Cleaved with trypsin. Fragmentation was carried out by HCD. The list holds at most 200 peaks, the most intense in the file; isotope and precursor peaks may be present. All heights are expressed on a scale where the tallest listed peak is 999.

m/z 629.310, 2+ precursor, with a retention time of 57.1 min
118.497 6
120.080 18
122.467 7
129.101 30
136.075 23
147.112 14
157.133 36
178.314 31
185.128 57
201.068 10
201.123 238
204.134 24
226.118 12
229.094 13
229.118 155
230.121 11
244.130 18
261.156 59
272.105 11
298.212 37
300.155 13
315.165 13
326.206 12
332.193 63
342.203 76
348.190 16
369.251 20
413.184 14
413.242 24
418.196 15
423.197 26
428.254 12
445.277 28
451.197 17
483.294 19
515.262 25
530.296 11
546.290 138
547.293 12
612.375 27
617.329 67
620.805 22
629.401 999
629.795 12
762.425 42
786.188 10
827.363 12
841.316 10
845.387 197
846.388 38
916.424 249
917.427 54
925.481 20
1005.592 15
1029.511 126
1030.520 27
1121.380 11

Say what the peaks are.
129.101 y1-H2O, 147.112 y1, 157.133 internal-LA-CO, 185.128 internal-LA, 201.123 a2, 204.134 y2, 229.118 b2, 230.121 b2 M+1, 298.212 internal-ILA, 342.203 b3, 348.190 y4, 413.184 internal-LAC[+125.0477], 413.242 b4, 423.197 y8^2, 515.262 y10^2, 546.290 y6, 547.293 y6 M+1, 617.329 y7, 620.805 prec-NH3^2, 827.363 y8-H2O, 845.387 y8, 846.388 y8 M+1, 916.424 y9, 917.427 y9 M+1, 1029.511 y10, 1030.520 y10 M+1

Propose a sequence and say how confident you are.
DILAC[+125.0477]APTGSGK
Confidence in the match: probable
Competing matches: DLIAC[+125.0477]APTGSGK - outside chance

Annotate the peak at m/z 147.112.
m/z 147.112 = y1; the last residue (K), charge 1+.